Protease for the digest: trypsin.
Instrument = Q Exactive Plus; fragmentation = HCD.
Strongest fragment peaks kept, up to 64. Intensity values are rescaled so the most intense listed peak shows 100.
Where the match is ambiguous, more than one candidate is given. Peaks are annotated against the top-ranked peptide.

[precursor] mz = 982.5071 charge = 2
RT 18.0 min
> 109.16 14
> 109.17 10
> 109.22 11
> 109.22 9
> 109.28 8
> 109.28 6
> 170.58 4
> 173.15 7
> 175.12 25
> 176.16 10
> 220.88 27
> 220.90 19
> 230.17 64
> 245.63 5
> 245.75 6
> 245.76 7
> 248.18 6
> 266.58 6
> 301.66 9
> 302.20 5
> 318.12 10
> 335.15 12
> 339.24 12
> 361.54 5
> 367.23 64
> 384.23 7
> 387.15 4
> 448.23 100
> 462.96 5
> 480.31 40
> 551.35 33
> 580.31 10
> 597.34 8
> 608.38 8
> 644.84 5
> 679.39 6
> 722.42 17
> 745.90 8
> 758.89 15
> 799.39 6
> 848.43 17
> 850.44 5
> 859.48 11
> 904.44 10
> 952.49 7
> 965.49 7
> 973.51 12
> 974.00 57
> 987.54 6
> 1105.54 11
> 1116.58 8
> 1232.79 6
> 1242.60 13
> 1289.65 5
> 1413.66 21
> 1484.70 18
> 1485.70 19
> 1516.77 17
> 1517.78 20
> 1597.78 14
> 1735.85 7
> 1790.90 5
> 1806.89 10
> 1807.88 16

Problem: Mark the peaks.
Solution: 448.23 y3, 230.17 whole tag, 367.23 b1, 974.00 precursor-NH3++, 480.31 b2, 551.35 b3, 175.12 y1, 1413.66 y12, 1517.78 b12 iso1, 1485.70 y13 iso1, 1484.70 y13, 1516.77 b12, 848.43 y7, 722.42 b5, 758.89 b12++, 1597.78 y14, 1242.60 y10, 335.15 y2, 973.51 precursor-H2O++, 339.24 a1, 859.48 b6, 1105.54 y9, 318.12 y2-NH3, 608.38 b4, 1116.58 b8, 987.54 b7, 799.39 y14++, 644.84 b10++

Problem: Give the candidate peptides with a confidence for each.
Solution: [TMT6plex]-HLAGNHQETALDIC[Carbamidomethyl]R (99%)

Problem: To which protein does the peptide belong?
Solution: cysteine synthase (E8L03_09290, A0ABX6NFW0), residues 420 to 434 (other genes whose proteins hold it: 1).